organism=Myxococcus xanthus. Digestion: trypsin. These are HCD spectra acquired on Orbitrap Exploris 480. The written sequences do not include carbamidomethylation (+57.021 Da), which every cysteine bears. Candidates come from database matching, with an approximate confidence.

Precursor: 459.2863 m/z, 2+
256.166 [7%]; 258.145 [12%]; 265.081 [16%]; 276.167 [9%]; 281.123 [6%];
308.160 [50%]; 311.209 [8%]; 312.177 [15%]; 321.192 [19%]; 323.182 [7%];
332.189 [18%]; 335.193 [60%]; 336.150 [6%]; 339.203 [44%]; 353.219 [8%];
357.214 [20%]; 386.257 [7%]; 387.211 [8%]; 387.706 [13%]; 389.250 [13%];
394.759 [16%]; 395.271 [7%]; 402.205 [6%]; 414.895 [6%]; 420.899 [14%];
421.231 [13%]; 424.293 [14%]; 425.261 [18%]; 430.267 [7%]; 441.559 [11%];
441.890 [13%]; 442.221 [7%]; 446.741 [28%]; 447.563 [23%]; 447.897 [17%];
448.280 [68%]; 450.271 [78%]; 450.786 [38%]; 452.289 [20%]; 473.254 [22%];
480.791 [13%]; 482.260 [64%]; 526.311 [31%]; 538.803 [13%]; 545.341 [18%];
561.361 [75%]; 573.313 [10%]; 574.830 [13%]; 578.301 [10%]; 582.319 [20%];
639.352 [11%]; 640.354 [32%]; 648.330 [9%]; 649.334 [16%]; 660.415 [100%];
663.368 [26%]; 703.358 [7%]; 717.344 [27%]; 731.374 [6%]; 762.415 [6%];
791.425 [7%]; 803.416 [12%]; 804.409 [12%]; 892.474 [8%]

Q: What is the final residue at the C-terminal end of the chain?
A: Lysine, K.

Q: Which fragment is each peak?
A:
335.193	y3
448.280	y4
561.361	y5
258.145	b2
357.214	b3
430.267	y4-H2O
386.257	y7-NH3++
339.203	b3-H2O
452.289	b4-H2O

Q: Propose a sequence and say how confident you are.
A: {"EKVILSTK": "99%"}
Probable second peptide in the scan: NPSIATQHTLHR (3+), giving y2 312.177, y3 425.261, y4 526.311, y5 663.368, y6 791.425, y7 892.474